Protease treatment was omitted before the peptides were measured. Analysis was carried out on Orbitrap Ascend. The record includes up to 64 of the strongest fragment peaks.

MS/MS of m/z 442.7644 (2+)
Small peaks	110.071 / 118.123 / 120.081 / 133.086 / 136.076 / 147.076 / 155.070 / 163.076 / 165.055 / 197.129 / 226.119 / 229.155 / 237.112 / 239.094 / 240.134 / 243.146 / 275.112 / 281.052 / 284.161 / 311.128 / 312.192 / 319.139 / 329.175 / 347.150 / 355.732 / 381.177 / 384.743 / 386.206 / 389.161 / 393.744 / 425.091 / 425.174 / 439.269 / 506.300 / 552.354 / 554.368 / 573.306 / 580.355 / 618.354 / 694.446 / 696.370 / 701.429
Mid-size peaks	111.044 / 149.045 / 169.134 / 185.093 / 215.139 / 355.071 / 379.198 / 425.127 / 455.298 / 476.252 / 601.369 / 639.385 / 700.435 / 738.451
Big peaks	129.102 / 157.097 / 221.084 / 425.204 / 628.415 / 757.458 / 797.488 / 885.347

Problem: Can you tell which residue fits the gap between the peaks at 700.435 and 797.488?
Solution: gap=97.053; residue=proline (P); residue mass=97.053

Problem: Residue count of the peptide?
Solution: 9 residues in total.

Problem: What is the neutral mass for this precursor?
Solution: 883.514 Da, the result of (m/z minus 1.00728) times 2.

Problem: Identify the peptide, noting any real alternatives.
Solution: SPVNKLVGA [99%]

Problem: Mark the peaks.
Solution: y2 at 147.076, y6 at 601.369, y7 at 700.435, y8 at 797.488, b2 at 185.093, b3 at 284.161, b6 at 639.385, b7 at 738.451, b4-NH3 at 381.177, a2 at 157.097, int. PVNK at 439.269, int. VNKL at 455.298, int. PVNKL at 552.354

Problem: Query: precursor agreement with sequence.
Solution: Referenced to the computed m/z of 442.7636, the error is +1.7 ppm.

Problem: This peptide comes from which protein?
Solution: Late secretory pathway protein AVL9 homolog (AVL9, Q8NBF6), residues 209 to 217.

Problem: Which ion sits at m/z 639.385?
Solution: The peak at m/z 639.385 comes from b6, that is, the first 6 residues (SPVNKL), charge 1+.